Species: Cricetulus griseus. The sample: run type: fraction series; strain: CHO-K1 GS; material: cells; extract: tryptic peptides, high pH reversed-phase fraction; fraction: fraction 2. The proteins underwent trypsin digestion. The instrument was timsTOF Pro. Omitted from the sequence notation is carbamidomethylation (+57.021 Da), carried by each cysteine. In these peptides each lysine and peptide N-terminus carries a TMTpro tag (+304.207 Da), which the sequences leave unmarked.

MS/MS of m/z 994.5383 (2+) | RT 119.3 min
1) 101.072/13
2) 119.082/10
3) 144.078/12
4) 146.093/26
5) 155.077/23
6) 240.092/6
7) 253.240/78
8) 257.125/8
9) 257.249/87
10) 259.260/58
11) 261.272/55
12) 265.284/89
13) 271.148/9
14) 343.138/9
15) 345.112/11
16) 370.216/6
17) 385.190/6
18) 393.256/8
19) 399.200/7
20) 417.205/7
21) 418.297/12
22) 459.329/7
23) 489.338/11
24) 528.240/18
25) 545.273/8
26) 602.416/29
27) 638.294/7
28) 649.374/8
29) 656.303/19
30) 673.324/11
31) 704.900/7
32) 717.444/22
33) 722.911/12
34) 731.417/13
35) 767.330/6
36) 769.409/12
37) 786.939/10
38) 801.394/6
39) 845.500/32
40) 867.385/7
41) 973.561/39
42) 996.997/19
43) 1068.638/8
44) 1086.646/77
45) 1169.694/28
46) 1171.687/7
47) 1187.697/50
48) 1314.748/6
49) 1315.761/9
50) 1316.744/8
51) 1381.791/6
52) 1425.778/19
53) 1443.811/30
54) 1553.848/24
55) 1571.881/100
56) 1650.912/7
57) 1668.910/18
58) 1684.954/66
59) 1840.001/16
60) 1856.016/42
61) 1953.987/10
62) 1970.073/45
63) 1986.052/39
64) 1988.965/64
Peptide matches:
* LAIDQQLTQQQLNGN: 99%
Modified residues: only the fixed ones
Precursor error: -1.9 ppm
Explained intensity: 46%
Source protein: PHD finger protein 6 (Phf6, G3HGI3)
Taxon: Cricetulus griseus
Neutral mass: 1987.062 Da
Ion assignments:
1) 101.072/13 immonium Q
2) 119.082/10 ?
3) 144.078/12 ?
4) 146.093/26 ?
5) 155.077/23 ?
6) 240.092/6 ?
7) 253.240/78 ?
8) 257.125/8 internal QQ
9) 257.249/87 ?
10) 259.260/58 ?
11) 261.272/55 ?
12) 265.284/89 ?
13) 271.148/9 ?
14) 343.138/9 ?
15) 345.112/11 ?
16) 370.216/6 ?
17) 385.190/6 ?
18) 393.256/8 ?
19) 399.200/7 y4-H2O
20) 417.205/7 y4
21) 418.297/12 b1
22) 459.329/7 ?
23) 489.338/11 b2
24) 528.240/18 y5-NH3
25) 545.273/8 y5
26) 602.416/29 b3
27) 638.294/7 ?
28) 649.374/8 ?
29) 656.303/19 y6-NH3
30) 673.324/11 y6
31) 704.900/7 ?
32) 717.444/22 b4
33) 722.911/12 ?
34) 731.417/13 ?
35) 767.330/6 ?
36) 769.409/12 ?
37) 786.939/10 ?
38) 801.394/6 y7
39) 845.500/32 b5
40) 867.385/7 ?
41) 973.561/39 b6
42) 996.997/19 ?
43) 1068.638/8 b7-H2O
44) 1086.646/77 b7
45) 1169.694/28 b8-H2O
46) 1171.687/7 ?
47) 1187.697/50 b8
48) 1314.748/6 ?
49) 1315.761/9 b9
50) 1316.744/8 ?
51) 1381.791/6 ?
52) 1425.778/19 b10-H2O
53) 1443.811/30 b10
54) 1553.848/24 b11-H2O
55) 1571.881/100 b11
56) 1650.912/7 ?
57) 1668.910/18 ?
58) 1684.954/66 b12
59) 1840.001/16 ?
60) 1856.016/42 b14
61) 1953.987/10 ?
62) 1970.073/45 ?
63) 1986.052/39 ?
64) 1988.965/64 ?